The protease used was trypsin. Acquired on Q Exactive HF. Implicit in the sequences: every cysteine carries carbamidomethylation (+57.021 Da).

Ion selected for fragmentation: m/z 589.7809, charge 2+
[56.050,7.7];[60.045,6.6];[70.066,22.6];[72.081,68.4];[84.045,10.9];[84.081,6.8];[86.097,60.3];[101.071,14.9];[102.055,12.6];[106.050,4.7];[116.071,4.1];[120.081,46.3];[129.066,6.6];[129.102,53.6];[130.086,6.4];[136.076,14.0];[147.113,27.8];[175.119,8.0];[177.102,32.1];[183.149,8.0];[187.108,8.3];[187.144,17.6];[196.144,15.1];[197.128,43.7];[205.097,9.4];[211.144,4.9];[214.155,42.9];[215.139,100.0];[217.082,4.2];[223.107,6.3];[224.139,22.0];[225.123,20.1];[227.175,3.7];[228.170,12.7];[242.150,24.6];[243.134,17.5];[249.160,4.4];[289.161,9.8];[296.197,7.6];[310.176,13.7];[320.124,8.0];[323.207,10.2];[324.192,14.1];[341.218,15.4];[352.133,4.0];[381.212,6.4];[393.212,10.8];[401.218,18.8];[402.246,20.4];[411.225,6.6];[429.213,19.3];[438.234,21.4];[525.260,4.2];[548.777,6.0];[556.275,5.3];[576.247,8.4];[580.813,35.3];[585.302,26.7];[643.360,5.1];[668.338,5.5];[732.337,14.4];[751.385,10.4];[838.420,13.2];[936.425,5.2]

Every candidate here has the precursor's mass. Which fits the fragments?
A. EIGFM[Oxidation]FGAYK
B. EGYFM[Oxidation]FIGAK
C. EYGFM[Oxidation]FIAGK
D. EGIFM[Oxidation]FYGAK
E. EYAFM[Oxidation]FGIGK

Result: A, EIGFM[Oxidation]FGAYK.

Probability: 99%
Fragment annotation:
| m/z | ion |
|---|---|
| 84.045 | immonium E-H2O |
| 84.081 | immonium K-NH3 |
| 86.097 | immonium L/I |
| 102.055 | a1 |
| 120.081 | immonium F |
| 129.102 | y1-H2O |
| 130.086 | y1-NH3 |
| 136.076 | immonium Y |
| 147.113 | y1 |
| 215.139 | a2 |
| 225.123 | b2-H2O |
| 243.134 | b2 |
| 310.176 | y2 |
| 352.133 | int(GFM[Oxidation]) |
| 381.212 | y3 |
| 429.213 | b4-H2O |
| 438.234 | y4 |
| 525.260 | y9²⁺ |
| 576.247 | b5-H2O |
| 585.302 | y5 |
| 668.338 | y6-CH4SO |
| 732.337 | y6 |
| 936.425 | y8 |
Another precursor seems to contribute: QLVSYWLNR [z=2] - y1 175.119, b2 242.150, y2 289.161, b3 341.218, y3 402.246, y5 751.385, y6 838.420